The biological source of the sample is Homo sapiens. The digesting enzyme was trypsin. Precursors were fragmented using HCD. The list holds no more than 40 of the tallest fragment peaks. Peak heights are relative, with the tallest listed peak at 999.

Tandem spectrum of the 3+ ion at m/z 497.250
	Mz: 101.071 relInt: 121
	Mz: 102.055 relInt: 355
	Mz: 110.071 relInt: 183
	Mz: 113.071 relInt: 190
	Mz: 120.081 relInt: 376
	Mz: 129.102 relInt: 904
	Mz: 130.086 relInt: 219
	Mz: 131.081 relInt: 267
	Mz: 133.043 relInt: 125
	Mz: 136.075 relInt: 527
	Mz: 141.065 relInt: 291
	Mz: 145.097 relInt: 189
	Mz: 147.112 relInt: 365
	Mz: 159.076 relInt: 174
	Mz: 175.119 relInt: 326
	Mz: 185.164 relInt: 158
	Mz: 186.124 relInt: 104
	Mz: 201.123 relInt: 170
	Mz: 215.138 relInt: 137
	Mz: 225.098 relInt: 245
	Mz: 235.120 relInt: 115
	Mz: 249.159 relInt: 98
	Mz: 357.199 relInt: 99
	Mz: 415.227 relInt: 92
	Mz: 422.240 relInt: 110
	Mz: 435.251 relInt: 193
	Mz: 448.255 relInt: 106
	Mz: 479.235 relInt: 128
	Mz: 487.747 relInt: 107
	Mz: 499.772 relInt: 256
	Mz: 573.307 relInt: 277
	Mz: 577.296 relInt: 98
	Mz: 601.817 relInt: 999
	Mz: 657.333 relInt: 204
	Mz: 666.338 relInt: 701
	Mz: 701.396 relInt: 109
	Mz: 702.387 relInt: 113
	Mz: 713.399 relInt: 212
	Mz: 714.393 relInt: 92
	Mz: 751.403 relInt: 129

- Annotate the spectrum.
  y1 175.119; y4 448.255; y7 713.399; y7^2+ 357.199; y8^2+ 435.251; y9^2+ 499.772; y10^2+ 573.307; y11^2+ 601.817; y12^2+ 666.338; b2 159.076; y12-H2O^2+ 657.333; b2-H2O 141.065; a2 131.081; imm E 102.055; imm F 120.081

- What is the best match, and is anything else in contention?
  {"GTEGFERPPASVSR": "99%"}

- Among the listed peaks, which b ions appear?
  b2.

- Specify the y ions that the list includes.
  y1, y4, y7, y8, y9, y10, y11 and y12.

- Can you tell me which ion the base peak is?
  The ion y11^2+ gives the peak at m/z 601.817; it corresponds to the last 11 residues (GFERPPASVSR), charge 2+.